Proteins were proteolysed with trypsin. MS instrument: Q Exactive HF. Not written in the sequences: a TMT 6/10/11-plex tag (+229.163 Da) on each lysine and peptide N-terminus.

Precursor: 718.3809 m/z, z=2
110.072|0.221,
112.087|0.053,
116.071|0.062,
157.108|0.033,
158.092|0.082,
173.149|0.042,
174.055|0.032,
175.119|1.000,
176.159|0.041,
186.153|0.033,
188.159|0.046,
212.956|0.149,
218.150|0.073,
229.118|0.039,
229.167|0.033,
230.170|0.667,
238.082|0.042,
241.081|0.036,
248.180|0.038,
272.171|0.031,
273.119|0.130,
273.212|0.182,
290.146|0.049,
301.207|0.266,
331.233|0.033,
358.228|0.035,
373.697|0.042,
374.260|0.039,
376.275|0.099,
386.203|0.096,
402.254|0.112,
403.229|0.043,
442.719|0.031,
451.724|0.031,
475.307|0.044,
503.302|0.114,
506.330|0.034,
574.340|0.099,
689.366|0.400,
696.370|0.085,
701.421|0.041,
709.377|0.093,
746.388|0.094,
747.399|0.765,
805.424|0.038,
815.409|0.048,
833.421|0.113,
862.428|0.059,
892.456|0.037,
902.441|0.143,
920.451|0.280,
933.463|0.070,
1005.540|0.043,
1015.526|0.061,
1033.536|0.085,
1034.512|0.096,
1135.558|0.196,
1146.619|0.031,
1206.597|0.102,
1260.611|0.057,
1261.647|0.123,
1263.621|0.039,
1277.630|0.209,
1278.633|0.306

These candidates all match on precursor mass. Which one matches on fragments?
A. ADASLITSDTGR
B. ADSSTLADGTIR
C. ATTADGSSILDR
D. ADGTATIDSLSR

C, ATTADGSSILDR.

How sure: 99%
Assignments:
y1 175.119
y7 747.399
cleaved tag 230.170
b5 689.366
b8 920.451
b1 301.207
y11 1135.558
a1 273.212
b8-18 902.441
y2-17 273.119
b11 1261.647
b3 503.302
b7 833.421
b2 402.254
b4 574.340
y3-17 386.203
y10 1034.512
b6 746.388
precursor-18^2 709.377
b9 1033.536
y1-17 158.092
y9 933.463
b9-18 1015.526
y8 862.428
imm(R-17) 112.087
y2 290.146
b7-18 815.409
a3 475.307
y3 403.229
a9 1005.540
int. LD 229.118
a2 374.260
a7 805.424
a8 892.456
y1-18 157.108
b10 1146.619